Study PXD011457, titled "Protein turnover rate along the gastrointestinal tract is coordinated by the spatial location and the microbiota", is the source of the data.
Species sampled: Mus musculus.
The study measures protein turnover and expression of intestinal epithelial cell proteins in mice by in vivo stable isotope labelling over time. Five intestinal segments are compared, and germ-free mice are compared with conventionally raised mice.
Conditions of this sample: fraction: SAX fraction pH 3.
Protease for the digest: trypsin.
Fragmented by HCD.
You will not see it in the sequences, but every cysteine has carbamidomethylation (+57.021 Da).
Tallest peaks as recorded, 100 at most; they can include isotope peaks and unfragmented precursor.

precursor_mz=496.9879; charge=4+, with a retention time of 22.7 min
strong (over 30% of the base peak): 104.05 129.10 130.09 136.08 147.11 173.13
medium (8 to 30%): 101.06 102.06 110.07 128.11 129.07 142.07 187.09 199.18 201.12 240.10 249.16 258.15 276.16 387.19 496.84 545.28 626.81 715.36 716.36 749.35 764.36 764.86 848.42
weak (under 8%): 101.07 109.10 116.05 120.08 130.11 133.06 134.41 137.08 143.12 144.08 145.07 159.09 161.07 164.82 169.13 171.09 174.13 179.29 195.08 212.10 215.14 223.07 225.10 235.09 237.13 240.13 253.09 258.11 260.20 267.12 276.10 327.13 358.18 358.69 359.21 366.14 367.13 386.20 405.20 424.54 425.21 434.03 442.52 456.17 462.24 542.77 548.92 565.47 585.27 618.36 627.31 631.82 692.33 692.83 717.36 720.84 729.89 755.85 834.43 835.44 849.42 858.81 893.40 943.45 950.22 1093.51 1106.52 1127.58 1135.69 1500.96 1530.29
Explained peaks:
147.11  y1
276.16  y2
405.20  y3
545.28  y9^2
626.81  y10^2
692.33  y11^2
720.84  y12^2
764.36  y13^2
201.12  b2
129.10  y1-18
130.09  y1-17
258.15  y2-18
387.19  y3-18
755.85  y13-17^2
173.13  a2
240.10  internal-EQ-18
258.11  internal-EQ
276.10  internal-SGM
101.07  imm(Q)
102.06  imm(E)
104.05  imm(M)
136.08  imm(Y)
130.11  y1-18 iso1
137.08  imm(Y) iso1
174.13  a2 iso1
627.31  y10^2 iso1
692.83  y11^2 iso1
764.86  y13^2 iso1
Candidate peptides:
1. SIEQSGMYGVREKDEEK [99%]
PTMs: none
Molecular formula: C82H133N23O32S
Calculated mass: 1983.9208 Da
Mass error: +0.9 ppm
Explained intensity: 58%
Bonds covered: 9 of 16
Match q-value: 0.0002
Protein: Protein CEBPZOS (Cebpzos, Q8BTE5)
Protein's organism: Mus musculus
Neutral mass: 1983.922 Da